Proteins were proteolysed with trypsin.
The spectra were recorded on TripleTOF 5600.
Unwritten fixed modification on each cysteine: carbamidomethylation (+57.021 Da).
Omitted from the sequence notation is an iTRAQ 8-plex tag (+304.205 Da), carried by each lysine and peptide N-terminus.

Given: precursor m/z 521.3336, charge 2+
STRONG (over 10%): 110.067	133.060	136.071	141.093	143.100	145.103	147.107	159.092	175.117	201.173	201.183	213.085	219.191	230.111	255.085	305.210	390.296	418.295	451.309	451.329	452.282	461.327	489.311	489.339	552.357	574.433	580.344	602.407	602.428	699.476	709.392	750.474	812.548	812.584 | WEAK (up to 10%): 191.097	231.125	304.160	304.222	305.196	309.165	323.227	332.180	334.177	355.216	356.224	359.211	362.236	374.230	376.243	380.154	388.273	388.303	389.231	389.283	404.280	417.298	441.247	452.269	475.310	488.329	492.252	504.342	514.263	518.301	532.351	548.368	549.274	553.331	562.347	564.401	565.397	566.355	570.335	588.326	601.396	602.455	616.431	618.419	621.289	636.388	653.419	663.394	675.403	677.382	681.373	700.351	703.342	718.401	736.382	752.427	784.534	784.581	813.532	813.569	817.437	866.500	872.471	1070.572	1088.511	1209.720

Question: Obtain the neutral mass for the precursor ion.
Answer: Neutral mass = 2 × (m/z − 1.00728) = 1040.653 Da.

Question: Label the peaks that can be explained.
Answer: 133.060: y1 +N, 230.111: y2 +P, 553.331: y5 +LPL, 418.295: b1 +L, 489.339: b2 +A, 602.428: b3 +L, 699.476: b4 +P, 812.548: b5 +L, 213.085: y2-NH3, 390.296: a1, 574.433: a3, 305.210: tag ion

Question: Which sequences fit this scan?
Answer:
* LALPLPN 99%

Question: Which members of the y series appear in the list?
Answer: y1, y2 and y5.

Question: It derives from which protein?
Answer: Protein kinase domain-containing protein (Ahy_B04g068938, A0A444ZBC2), residues 1510 to 1516 (other genes whose proteins hold it: 1).